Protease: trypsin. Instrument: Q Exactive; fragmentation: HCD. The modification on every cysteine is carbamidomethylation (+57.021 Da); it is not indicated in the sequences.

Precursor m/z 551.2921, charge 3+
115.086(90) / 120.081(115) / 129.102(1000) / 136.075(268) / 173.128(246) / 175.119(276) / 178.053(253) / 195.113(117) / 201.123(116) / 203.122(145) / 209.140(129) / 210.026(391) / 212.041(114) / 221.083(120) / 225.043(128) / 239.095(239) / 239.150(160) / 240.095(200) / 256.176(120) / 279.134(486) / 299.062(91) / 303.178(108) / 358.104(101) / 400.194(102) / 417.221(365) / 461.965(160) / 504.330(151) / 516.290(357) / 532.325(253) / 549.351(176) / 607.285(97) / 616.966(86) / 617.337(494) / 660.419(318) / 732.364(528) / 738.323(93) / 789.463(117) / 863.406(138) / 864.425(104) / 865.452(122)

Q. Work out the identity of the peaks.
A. 732.364 y6, 617.337 y5, 417.221 y3, 516.290 y4, 660.419 b5, 175.119 y1, 136.075 imm. Y, 532.325 b4, 173.128 int TV-CO, 239.150 b2-NH3, 504.330 a4, 863.406 y7, 256.176 b2, 789.463 b6, 201.123 int TV, 120.081 b2-NH3++, 303.178 y2, 400.194 y3-NH3

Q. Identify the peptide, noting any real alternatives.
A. VRYLKEMDTVNQR - 99%

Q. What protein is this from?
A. Uncharacterized protein (LtaPh_3654300, A0A640KW84, Leishmania tarentolae), residues 293 to 305.

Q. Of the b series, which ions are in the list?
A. b2, b4, b5 and b6.

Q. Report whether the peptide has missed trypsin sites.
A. Yes, 2: after R2 and K5.

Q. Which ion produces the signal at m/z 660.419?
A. You are looking at b5 at m/z 660.419, which corresponds to the first 5 residues (VRYLK), charge 1+.